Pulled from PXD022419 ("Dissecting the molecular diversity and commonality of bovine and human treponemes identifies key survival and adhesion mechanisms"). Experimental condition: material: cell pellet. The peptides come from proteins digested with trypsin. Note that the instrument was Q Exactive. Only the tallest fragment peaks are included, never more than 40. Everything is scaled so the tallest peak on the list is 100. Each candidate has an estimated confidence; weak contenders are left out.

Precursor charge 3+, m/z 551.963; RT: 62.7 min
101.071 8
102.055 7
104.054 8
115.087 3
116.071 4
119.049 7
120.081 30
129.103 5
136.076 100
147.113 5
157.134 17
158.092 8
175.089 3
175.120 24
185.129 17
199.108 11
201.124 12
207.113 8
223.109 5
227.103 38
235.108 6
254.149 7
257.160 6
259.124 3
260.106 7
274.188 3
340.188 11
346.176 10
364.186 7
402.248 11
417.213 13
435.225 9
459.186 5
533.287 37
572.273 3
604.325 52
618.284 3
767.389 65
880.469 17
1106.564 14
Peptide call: IAISYPEIYAMQVR (0.99)
Modified residues: none | Chemical formula: C76H120N18O21S | Matched intensity: 84% | Backbone bonds with an ion: 9 of 13 | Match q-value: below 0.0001 | Protein match: Pyruvate, phosphate dikinase (HMPREF9195_01616, A0AA87NSD1) | Protein positions: 664-677 | Neutral mass: 1652.867 Da | Order taken from the database: I1-A2, I3-Y5, P6-E7
Interpreted peaks:
101.071 8 imm. Q
102.055 7 imm. E
104.054 8 imm. M
115.087 3 ?
116.071 4 ?
119.049 7 ?
120.081 30 ?
129.103 5 ?
136.076 100 imm. Y
147.113 5 ?
157.134 17 a2
158.092 8 y1-NH3
175.089 3 ?
175.120 24 y1
185.129 17 b2
199.108 11 internal-PE-CO
201.124 12 internal-IS
207.113 8 internal-YA-CO
223.109 5 ?
227.103 38 internal-PE
235.108 6 internal-YA
254.149 7 ?
257.160 6 y2-NH3
259.124 3 ?
260.106 7 internal-MQ
274.188 3 y2
340.188 11 internal-PEI
346.176 10 internal-ISY-H2O
364.186 7 internal-ISY
402.248 11 y3
417.213 13 ?
435.225 9 internal-AISY
459.186 5 ?
533.287 37 y4
572.273 3 ?
604.325 52 y5
618.284 3 ?
767.389 65 y6
880.469 17 y7
1106.564 14 y9